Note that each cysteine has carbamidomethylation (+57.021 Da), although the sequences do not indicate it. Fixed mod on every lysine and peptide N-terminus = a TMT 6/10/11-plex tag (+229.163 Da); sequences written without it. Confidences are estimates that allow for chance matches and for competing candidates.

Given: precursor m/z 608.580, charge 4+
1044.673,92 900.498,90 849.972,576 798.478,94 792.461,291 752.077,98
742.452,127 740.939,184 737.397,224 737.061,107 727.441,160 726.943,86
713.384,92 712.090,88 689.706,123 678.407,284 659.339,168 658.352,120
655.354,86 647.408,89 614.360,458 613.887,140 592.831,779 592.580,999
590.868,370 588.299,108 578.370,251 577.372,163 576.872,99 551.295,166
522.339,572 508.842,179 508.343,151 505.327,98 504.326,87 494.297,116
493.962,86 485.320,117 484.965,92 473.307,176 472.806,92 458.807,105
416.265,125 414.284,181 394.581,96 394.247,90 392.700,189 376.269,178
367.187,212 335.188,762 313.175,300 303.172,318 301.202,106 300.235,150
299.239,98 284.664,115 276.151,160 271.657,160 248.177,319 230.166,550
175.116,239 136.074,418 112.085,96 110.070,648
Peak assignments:
R-NH3 immonium	112.085
y1	175.116
whole tag	230.166
b1	301.202
y6-CH4SO^2	335.188
y6^2	367.187
b2	414.284
b3	485.320
b7^2	578.370
parent-CH4SO^4	592.580
parent-CH4SO^4 isotope	592.831
b8^2	613.887
b4	614.360
b9^2	678.407
b5	727.441
b11^2	792.461
b6	798.478
b12^2	849.972
b13^2	900.498
Possible sequences:
- ALAEIAKAELDDTPM[Oxidation]RGR, 99%
PTMs: oxidation on M15 | Monoisotopic mass: 2430.3306 Da | Intensity explained: 45% | Protein: Splicing factor, proline- and glutamine-rich (Sfpq, Q8VIJ6) | Position in protein: 335-352 | Species: Mus musculus | Precursor neutral mass: 2430.291 Da | Residues whose order the peaks leave open: L10-D11, P14-G17

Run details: The sample was prepared from Mus musculus. Sample details: run type: fraction series; material: striatum; mixed conditions: vehicle + L-dopa and sitagliptin + L-dopa; fraction: fraction 03. Cleaved with trypsin. Spectra were acquired by HCD fragmentation; the instrument was Orbitrap Exploris 240.